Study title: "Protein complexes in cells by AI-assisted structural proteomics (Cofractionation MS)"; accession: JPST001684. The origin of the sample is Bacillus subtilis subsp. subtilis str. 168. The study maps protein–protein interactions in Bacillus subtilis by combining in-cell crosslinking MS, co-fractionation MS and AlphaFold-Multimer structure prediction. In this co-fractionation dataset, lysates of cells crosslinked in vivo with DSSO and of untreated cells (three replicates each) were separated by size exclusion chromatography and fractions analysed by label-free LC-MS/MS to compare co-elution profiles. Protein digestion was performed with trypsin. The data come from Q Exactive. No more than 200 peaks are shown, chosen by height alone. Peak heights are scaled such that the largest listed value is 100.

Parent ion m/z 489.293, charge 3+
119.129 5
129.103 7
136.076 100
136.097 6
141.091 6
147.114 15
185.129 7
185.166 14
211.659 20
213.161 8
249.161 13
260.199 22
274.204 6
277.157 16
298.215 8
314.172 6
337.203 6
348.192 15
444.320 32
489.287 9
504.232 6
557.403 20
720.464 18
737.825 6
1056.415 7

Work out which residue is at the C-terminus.
It is lysine (K).

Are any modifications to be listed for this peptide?
None to report.

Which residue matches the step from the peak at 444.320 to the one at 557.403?
The difference is 113.083, which corresponds to leucine or isoleucine (L/I), residue mass 113.084.

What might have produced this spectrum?
VLEAYAVYLAILK
Confidence: firm

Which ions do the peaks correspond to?
y1 (147.114) | y2 (260.199) | y4 (444.320) | y5 (557.403) | y6 (720.464) | b2 (213.161) | y1-H2O (129.103) | a2 (185.166) | int(LA) (185.129) | int(YL-CO) (249.161) | int(YL) (277.157) | int(LAI) (298.215) | int(LEA) (314.172) | int(YLA) (348.192) | immonium Y (136.076)